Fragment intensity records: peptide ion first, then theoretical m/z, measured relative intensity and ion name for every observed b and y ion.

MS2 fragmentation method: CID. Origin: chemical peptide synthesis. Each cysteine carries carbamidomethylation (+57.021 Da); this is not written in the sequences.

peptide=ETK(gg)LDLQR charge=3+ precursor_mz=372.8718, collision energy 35
mz=152.092, int=1, id=y2 2+
mz=231.098, int=2, id=b2
mz=266.148, int=1, id=y4 2+
mz=303.178, int=94, id=y2
mz=322.690, int=13, id=y5 2+
mz=351.177, int=3, id=b5 2+
mz=407.719, int=2, id=b6 2+
mz=416.262, int=100, id=y3
mz=443.759, int=19, id=y6 2+
mz=471.748, int=4, id=b7 2+
mz=473.235, int=2, id=b3
mz=494.283, int=1, id=y7 2+
mz=531.289, int=88, id=y4
mz=644.373, int=2, id=y5
mz=701.346, int=1, id=b5

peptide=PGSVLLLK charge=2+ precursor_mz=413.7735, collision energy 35
mz=147.113, int=20, id=y1
mz=155.081, int=20, id=b2
mz=242.114, int=15, id=b3
mz=243.686, int=2, id=y4 2+
mz=260.197, int=20, id=y2
mz=336.736, int=1, id=y6 2+
mz=341.182, int=11, id=b4
mz=365.247, int=3, id=y7 2+
mz=373.281, int=17, id=y3
mz=454.266, int=14, id=b5
mz=486.365, int=25, id=y4
mz=567.350, int=26, id=b6
mz=585.433, int=16, id=y5
mz=672.465, int=55, id=y6
mz=680.434, int=11, id=b7
mz=729.487, int=100, id=y7

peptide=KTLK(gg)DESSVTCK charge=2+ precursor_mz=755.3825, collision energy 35
mz=230.150, int=1, id=b2
mz=307.143, int=36, id=y2
mz=343.234, int=6, id=b3
mz=408.191, int=61, id=y3
mz=415.224, int=1, id=b6 2+
mz=458.740, int=2, id=b7 2+
mz=463.200, int=2, id=y8 2+
mz=507.260, int=18, id=y4
mz=551.791, int=2, id=b9 2+
mz=584.269, int=34, id=y9 2+
mz=585.372, int=28, id=b4
mz=594.292, int=23, id=y5
mz=602.314, int=11, id=b10 2+
mz=640.811, int=36, id=y10 2+
mz=681.324, int=58, id=y6
mz=682.330, int=53, id=b11 2+
mz=691.335, int=77, id=y11 2+
mz=700.399, int=56, id=b5
mz=810.366, int=76, id=y7
mz=829.441, int=26, id=b6
mz=916.473, int=9, id=b7
mz=925.393, int=100, id=y8
mz=1003.505, int=13, id=b8
mz=1102.574, int=73, id=b9
mz=1167.531, int=35, id=y9
mz=1203.622, int=35, id=b10
mz=1280.615, int=21, id=y10
mz=1363.652, int=20, id=b11
mz=1381.663, int=44, id=y11

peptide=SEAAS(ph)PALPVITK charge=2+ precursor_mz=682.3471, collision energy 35
mz=217.082, int=6, id=b2
mz=248.160, int=8, id=y2
mz=288.119, int=10, id=b3
mz=359.156, int=7, id=b4
mz=361.245, int=10, id=y3
mz=460.313, int=2, id=y4
mz=503.273, int=2, id=y9 2+
mz=538.791, int=6, id=y10 2+
mz=557.366, int=100, id=y5
mz=574.310, int=40, id=y11 2+
mz=623.207, int=2, id=b6
mz=670.450, int=10, id=y6
mz=741.487, int=3, id=y7
mz=807.328, int=8, id=b8
mz=838.540, int=42, id=y8
mz=904.381, int=1, id=b9
mz=1003.450, int=5, id=b10
mz=1005.538, int=17, id=y9
mz=1076.575, int=10, id=y10
mz=1116.534, int=7, id=b11
mz=1147.612, int=3, id=y11
mz=1217.581, int=2, id=b12

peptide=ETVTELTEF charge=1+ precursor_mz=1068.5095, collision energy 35
mz=431.214, int=2, id=b4
mz=509.261, int=10, id=y4
mz=560.256, int=12, id=b5
mz=638.303, int=6, id=y5
mz=673.340, int=40, id=b6
mz=739.351, int=17, id=y6
mz=774.388, int=33, id=b7
mz=838.419, int=6, id=y7
mz=903.431, int=100, id=b8